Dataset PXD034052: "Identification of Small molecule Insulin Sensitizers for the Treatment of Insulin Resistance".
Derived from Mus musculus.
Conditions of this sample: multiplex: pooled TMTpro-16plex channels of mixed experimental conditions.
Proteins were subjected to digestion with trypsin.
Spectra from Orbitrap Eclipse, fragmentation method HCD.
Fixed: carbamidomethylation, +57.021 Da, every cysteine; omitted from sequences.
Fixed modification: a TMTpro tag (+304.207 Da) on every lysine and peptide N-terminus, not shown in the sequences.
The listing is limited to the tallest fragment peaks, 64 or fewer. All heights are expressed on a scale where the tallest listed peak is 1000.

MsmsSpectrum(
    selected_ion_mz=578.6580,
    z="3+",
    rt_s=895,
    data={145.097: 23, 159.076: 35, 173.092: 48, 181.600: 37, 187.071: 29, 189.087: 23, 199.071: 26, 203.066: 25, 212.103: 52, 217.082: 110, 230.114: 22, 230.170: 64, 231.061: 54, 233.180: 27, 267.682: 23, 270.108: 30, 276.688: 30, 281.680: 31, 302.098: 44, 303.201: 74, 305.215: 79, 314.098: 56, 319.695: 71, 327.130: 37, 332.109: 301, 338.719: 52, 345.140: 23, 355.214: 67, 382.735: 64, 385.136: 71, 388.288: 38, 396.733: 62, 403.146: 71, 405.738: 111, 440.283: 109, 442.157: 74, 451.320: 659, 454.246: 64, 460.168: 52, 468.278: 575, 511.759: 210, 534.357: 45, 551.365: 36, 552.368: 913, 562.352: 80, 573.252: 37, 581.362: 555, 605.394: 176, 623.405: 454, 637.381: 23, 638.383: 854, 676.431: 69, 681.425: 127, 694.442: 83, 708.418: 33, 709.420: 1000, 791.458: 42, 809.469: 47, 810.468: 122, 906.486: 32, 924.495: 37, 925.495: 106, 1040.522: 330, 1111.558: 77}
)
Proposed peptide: YIGATDDAATK [near certain]
Modified residues: only the fixed ones
Elemental formula: C64[13C]14H126N14[15N]4O25
Error: +1.7 ppm
Share of listed intensity explained: 85%
Measured neutral mass: 1732.952 Da
Cleavage: one end was not made by the enzyme
Stretches of unproven order: none
Peak annotations: [(451.320, "y1"), (552.368, "y2"), (276.688, "y2²⁺"), (623.405, "y3"), (694.442, "y4"), (809.469, "y5"), (924.495, "y6"), (468.278, "b1"), (581.362, "b2"), (638.383, "b3"), (709.420, "b4"), (810.468, "b5"), (925.495, "b6"), (1040.522, "b7"), (1111.558, "b8"), (534.357, "y2-H2O"), (267.682, "y2-H2O²⁺"), (605.394, "y3-H2O"), (303.201, "y3-H2O²⁺"), (676.431, "y4-H2O"), (338.719, "y4-H2O²⁺"), (791.458, "y5-H2O"), (906.486, "y6-H2O"), (440.283, "a1"), (681.425, "a4"), (145.097, "int. AT-CO"), (159.076, "int. DA-CO"), (173.092, "int. AT"), (187.071, "int. DA"), (189.087, "int. TD-CO"), (199.071, "int. TD-H2O"), (203.066, "int. DD-CO"), (212.103, "int. GAT-H2O"), (217.082, "int. TD"), (230.114, "int. GAT"), (231.061, "int. DD"), (302.098, "int. DDA"), (314.098, "int. TDD-H2O"), (332.109, "int. TDD"), (345.140, "int. GATD"), (403.146, "int. ATDD"), (305.215, "whole tag")]